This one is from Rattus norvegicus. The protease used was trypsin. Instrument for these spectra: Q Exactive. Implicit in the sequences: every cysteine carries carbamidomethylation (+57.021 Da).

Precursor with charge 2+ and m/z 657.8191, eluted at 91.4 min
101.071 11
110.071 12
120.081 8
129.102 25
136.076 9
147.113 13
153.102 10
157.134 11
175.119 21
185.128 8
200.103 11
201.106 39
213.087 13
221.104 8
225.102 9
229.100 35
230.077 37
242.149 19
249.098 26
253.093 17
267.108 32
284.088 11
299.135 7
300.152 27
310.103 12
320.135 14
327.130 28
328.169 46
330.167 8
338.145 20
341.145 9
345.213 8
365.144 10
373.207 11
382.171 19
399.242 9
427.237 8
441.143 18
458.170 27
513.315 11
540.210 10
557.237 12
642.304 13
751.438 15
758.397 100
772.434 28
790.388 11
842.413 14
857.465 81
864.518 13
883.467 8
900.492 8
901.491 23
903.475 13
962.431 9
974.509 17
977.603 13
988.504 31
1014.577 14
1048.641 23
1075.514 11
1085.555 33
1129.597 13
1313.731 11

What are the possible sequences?
DNPMVVPLCNR (confidence 99%)

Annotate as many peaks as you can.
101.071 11 unknown
110.071 12 unknown
120.081 8 unknown
129.102 25 unknown
136.076 9 unknown
147.113 13 unknown
153.102 10 unknown
157.134 11 unknown
175.119 21 y1
185.128 8 unknown
200.103 11 unknown
201.106 39 unknown
213.087 13 unknown
221.104 8 unknown
225.102 9 unknown
229.100 35 unknown
230.077 37 b2
242.149 19 unknown
249.098 26 unknown
253.093 17 unknown
267.108 32 unknown
284.088 11 unknown
299.135 7 a3
300.152 27 unknown
310.103 12 b3-17
320.135 14 unknown
327.130 28 b3
328.169 46 int PMV
330.167 8 y5^2
338.145 20 unknown
341.145 9 unknown
345.213 8 unknown
365.144 10 unknown
373.207 11 unknown
382.171 19 unknown
399.242 9 unknown
427.237 8 int PMVV
441.143 18 b4-17
458.170 27 b4
513.315 11 unknown
540.210 10 b5-17
557.237 12 b5
642.304 13 y5-17
751.438 15 unknown
758.397 100 y6
772.434 28 unknown
790.388 11 unknown
842.413 14 unknown
857.465 81 y7
864.518 13 unknown
883.467 8 unknown
900.492 8 unknown
901.491 23 unknown
903.475 13 unknown
962.431 9 unknown
974.509 17 unknown
977.603 13 unknown
988.504 31 y8
1014.577 14 unknown
1048.641 23 unknown
1075.514 11 unknown
1085.555 33 y9
1129.597 13 unknown
1313.731 11 unknown

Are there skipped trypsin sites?
No, none.

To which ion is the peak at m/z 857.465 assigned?
mz=857.465; ion=y7; description=the last 7 residues (VVPLCNR), charge 1+

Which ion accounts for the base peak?
The peak at m/z 758.397 comes from y6, that is, the last 6 residues (VPLCNR), charge 1+.

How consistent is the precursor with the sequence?
Theory gives m/z 657.8183; the error is then +1.2 ppm.